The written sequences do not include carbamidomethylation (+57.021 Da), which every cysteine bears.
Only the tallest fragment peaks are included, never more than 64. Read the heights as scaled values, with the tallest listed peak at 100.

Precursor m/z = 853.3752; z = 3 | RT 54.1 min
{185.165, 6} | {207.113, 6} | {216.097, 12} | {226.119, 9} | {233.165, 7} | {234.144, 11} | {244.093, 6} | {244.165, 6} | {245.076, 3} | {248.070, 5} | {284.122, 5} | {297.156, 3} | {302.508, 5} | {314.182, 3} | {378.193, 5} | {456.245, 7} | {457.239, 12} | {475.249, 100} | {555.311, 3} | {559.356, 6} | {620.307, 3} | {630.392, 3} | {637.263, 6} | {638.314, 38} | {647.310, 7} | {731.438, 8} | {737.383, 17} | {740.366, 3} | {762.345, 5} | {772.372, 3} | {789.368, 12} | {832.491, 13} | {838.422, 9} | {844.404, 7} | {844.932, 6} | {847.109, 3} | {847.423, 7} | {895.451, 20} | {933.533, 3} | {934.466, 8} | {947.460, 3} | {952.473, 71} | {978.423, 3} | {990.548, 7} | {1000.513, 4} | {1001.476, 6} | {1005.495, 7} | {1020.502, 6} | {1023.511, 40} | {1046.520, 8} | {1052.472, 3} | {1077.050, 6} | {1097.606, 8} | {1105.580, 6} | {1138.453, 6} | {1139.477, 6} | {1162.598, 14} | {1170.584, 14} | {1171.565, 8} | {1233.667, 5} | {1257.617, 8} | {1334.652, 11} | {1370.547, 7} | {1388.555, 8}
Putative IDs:
1. ANKFGEDESCYSFAGGTVYPGSSK 0.99
Calculated monoisotopic mass: 2557.1067 Da; Precursor mass error: -1.2 ppm; Intensity explained: 64%; Precursor neutral mass: 2557.104 Da; Termini: one end was not made by the enzyme
Assignments:
216.097	int. GGT
234.144	y2
245.076	int. ED
248.070	int. SC
297.156	b3-NH3
314.182	b3
378.193	y4
457.239	y5-H2O
475.249	y5
620.307	y6-H2O
638.314	y6
647.310	b6
737.383	y7
762.345	b7
838.422	y8
895.451	y9
934.466	y10-H2O
952.473	y10
978.423	b9
1005.495	y11-H2O
1023.511	y11
1138.453	b10
1170.584	y12
1257.617	y13
1370.547	b12-H2O
1388.555	b12

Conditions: Sample organism: Nasonia vitripennis. Proteins were subjected to digestion with trypsin. Measurements were performed with Q Exactive HF as the instrument.